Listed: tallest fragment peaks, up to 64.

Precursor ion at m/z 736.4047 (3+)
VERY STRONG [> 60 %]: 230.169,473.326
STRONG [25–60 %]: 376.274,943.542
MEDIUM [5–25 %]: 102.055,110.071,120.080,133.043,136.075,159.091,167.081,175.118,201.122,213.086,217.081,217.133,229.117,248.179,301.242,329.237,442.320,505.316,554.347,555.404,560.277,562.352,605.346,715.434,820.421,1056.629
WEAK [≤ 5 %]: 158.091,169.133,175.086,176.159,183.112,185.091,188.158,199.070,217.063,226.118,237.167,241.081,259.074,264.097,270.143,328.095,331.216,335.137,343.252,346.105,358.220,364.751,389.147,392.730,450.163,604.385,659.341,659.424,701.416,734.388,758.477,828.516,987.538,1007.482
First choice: [TMT6plex]-VIIC[Carbamidomethyl]LDLSEEM[Oxidation]SVPK[TMT6plex]
How sure: 0.99
PTMs: a TMT 6/10/11-plex tag on the N-terminus, carbamidomethylation on C4, oxidation on M11 and a TMT 6/10/11-plex tag on K15
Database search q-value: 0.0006
Precursor neutral mass: 2206.192 Da
Ion assignments: y2 at 473.326; cleaved tag at 230.169; y1 at 376.274; b6 at 943.542; b2 at 442.320; b3 at 555.404; b4 at 715.434; b1 at 329.237; C(cam) immonium at 133.043; internal-SE at 217.081; b7 at 1056.629; internal-LD at 229.117; E immonium at 102.055; internal-LS at 201.122; a1 at 301.242; y2^2+ at 237.167; b5 at 828.516; internal-SE-18 at 199.070; internal-C[Carbamidomethyl]LD at 389.147; internal-LS-18 at 183.112; y4 at 659.424

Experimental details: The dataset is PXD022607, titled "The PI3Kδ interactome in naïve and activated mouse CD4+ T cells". Species of origin: Mus musculus. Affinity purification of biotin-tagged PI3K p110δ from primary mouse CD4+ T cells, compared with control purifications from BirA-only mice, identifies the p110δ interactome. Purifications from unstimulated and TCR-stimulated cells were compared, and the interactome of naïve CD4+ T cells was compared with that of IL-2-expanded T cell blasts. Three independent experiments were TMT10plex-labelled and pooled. Sample details: material: CD4+ T cell blasts; extract: streptavidin affinity purification; mixed: p110δ-AviTag vs control pull-down, unstimulated vs TCR-stimulated. Proteins were proteolysed with trypsin. Acquired on Q Exactive Plus with HCD.